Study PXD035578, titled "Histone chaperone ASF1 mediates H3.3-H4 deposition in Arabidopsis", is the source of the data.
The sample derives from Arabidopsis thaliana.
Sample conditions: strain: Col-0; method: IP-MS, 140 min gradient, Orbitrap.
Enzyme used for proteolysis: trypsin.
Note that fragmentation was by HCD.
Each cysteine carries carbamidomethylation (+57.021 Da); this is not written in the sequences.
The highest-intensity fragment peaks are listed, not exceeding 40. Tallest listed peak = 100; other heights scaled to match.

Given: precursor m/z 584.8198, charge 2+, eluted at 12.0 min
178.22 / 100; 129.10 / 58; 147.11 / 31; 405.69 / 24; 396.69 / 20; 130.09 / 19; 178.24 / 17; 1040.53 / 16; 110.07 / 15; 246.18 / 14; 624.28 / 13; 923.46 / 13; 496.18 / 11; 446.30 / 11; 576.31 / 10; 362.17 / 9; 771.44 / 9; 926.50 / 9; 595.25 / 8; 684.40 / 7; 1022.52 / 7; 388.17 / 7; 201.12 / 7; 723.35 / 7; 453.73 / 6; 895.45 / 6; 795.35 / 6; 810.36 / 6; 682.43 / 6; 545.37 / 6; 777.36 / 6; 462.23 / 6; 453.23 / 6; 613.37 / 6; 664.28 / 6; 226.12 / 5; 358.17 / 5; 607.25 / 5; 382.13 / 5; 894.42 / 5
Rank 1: KNDEHVSLVK
ID confidence: very high, 99%
Calculated monoisotopic mass: 1167.6248 Da | Matched intensity: 65% | Cleavages seen: 9 of 9 | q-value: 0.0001 | Order not fixed by the main ion series: none
Fragment ions: 147.11 = y1, 246.18 = y2, 446.30 = y4, 545.37 = y5, 682.43 = y6, 926.50 = y8, 1040.53 = y9, 358.17 = b3, 624.28 = b5, 723.35 = b6, 362.17 = b6^2, 405.69 = b7^2, 923.46 = b8, 462.23 = b8^2, 1022.52 = b9, 129.10 = y1-H2O, 130.09 = y1-NH3, 226.12 = b2-NH3, 607.25 = b5-NH3, 396.69 = b7-H2O^2, 453.23 = b8-H2O^2, 576.31 = precursor-NH3^2, 201.12 = internal SL, 382.13 = internal DEH, 496.18 = internal NDEH, 110.07 = imm H, 453.73 = b8-H2O^2+i